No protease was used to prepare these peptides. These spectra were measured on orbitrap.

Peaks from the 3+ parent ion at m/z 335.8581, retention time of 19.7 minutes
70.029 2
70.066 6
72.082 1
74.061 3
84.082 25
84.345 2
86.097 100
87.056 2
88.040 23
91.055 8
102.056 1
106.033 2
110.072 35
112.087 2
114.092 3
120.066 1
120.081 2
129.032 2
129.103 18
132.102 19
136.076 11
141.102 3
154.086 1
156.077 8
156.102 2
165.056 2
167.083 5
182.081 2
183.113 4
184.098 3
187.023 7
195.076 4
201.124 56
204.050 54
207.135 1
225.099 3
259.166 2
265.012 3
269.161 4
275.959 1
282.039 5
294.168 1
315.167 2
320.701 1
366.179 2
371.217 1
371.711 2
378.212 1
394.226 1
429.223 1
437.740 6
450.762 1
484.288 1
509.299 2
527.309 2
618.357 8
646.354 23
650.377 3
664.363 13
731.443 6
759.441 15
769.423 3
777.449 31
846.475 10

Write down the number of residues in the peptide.
8 residues long.

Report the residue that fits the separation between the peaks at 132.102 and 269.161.
Spacing 137.059 -> histidine (H), residue mass 137.059.

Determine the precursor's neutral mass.
Neutral mass = 3 × (m/z − 1.00728) = 1004.552 Da.

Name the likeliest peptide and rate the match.
DLHRKSHL
Probability: 0.99

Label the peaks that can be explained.
132.10: y1 +L
269.16: y2 +H
484.29: y4 +KS
320.70: y5 2+ +R
777.45: y6 +H
366.18: b3 +DLH
650.38: b5 +RK
437.74: b7 2+ +SH
114.09: y1-H2O
759.44: y6-H2O
429.22: b7-NH3 2+
88.04: a1
201.12: a2
225.10: SH internal
294.17: HR internal
509.30: HRKS internal
84.08: imm K-NH3
86.10: imm L/I
110.07: imm H
112.09: imm R-NH3

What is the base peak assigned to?
m/z 86.097, ion imm L/I, the immonium ion of leucine or isoleucine.

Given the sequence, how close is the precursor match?
Using the theoretical m/z of 335.8578, one obtains an error of +0.9 ppm.